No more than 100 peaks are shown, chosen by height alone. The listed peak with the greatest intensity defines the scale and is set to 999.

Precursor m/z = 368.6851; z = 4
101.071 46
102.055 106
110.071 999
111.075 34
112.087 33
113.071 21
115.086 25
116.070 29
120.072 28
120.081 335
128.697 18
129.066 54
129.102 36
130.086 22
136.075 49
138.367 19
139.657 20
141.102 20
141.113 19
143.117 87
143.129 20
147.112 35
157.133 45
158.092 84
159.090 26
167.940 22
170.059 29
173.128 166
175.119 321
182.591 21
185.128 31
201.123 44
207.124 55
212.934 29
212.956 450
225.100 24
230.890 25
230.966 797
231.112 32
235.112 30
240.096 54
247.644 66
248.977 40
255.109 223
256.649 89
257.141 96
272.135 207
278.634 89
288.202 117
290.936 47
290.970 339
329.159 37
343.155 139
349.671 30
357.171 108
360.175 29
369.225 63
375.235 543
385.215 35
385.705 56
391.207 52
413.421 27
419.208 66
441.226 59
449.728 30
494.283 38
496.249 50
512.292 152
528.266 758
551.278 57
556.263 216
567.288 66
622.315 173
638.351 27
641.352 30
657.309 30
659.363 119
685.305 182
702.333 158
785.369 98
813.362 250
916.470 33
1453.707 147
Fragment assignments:
110.071	H immonium
528.266	a4
375.235	y3
120.081	F immonium
175.119	y1
813.362	b6
255.109	b2-NH3
556.263	b4
272.135	b2
685.305	b5
173.128	int(SL-CO)
512.292	y4
343.155	b5++
659.363	y5
288.202	y2
102.055	E immonium
785.369	a6
256.649	y4++
278.634	b4++
158.092	y1-NH3
419.208	b3
247.644	y4-H2O++
385.705	y6-NH3++
391.207	a3
101.071	Q immonium
201.123	int(SL)
494.283	y4-H2O
111.075	H immonium iso1
916.470	y7
112.087	R-NH3 immonium
657.309	a5
449.728	y7-H2O++
641.352	y5-H2O
225.100	int(HS)
Proposed sequence: DRFHEQFHSLR
How sure: 99%
Mods: none
Molecular formula: C65H94N22O18
Precursor mass error: -0.2 ppm
Backbone bonds with an ion: 9 of 10
Observed mass: 1470.711 Da
Order not shown by the fragments: D1-R2

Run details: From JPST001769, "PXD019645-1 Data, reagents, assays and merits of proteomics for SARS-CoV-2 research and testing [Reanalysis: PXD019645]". The proteins underwent trypsin digestion. Analysis was carried out on Orbitrap Fusion Lumos.